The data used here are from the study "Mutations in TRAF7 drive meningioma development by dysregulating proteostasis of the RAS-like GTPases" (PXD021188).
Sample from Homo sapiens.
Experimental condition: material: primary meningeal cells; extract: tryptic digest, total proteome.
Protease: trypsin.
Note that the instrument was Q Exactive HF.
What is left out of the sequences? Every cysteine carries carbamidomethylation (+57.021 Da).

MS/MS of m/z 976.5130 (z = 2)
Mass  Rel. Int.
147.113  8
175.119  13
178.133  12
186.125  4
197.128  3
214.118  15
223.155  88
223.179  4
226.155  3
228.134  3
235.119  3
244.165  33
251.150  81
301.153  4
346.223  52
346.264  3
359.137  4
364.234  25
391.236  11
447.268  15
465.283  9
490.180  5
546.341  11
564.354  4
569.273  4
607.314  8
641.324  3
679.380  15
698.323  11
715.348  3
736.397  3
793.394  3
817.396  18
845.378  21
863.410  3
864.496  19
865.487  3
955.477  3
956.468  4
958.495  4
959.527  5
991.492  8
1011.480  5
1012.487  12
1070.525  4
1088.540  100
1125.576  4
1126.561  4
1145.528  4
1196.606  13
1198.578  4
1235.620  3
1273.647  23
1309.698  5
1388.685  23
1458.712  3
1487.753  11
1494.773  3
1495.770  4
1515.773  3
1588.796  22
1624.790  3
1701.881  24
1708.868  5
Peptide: HIITVDGKPPTWSEFPK
Est. probability: 0.99
Modified residues: none
Chemical formula: C92H138N22O25
Calculated monoisotopic mass: 1951.0203 Da
Observed mass: 1951.011 Da
Interpreted peaks: {"y1": 147.113, "y2": 244.165, "y3": 391.236, "y5": 607.314, "y6": 793.394, "y8": 991.492, "y9": 1088.540, "y11": 1273.647, "y12": 1388.685, "y13": 1487.753, "y14": 1588.796, "y15": 1701.881, "b2": 251.150, "b3": 364.234, "b4": 465.283, "b5": 564.354, "b6": 679.380, "b7": 736.397, "b8": 864.496, "b15": 1708.868, "y2-H2O": 226.155, "y9-H2O": 1070.525, "b3-H2O": 346.223, "b4-H2O": 447.268, "b5-H2O": 546.341, "a2": 223.155, "GK internal": 186.125, "DGK internal": 301.153, "PPTWS internal": 569.273}